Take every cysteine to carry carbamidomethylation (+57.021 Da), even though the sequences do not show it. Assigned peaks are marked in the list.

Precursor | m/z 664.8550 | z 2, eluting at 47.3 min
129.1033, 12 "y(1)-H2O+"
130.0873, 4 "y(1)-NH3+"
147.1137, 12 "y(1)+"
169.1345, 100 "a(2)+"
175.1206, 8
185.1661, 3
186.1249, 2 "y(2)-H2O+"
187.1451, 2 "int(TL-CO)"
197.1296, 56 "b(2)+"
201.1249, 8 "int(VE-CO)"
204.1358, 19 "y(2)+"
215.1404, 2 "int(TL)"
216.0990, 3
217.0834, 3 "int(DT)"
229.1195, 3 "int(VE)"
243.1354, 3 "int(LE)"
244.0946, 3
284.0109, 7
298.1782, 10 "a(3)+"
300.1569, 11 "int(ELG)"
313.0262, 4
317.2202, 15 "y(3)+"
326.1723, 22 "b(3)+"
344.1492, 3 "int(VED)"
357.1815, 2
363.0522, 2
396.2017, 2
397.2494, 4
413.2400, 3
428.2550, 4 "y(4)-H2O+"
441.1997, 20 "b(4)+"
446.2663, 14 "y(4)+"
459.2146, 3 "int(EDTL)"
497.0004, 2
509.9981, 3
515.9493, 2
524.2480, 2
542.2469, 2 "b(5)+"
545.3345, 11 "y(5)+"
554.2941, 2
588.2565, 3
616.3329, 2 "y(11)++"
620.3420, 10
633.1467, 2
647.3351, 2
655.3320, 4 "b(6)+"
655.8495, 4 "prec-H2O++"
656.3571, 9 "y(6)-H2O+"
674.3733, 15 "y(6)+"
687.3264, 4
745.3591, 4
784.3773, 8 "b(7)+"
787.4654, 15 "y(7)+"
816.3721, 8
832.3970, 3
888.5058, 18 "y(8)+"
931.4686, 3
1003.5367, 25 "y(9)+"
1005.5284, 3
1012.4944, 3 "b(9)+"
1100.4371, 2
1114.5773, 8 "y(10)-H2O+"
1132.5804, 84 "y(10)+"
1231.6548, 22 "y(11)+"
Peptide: PVEDTLEVELGK - almost certain, 99%
Calculated monoisotopic mass: 1327.6871 Da
Explained intensity: 85%
Taxon: Homo sapiens
Neutral mass: 1327.695 Da

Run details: The sample is from Homo sapiens. How were the ions fragmented? By HCD.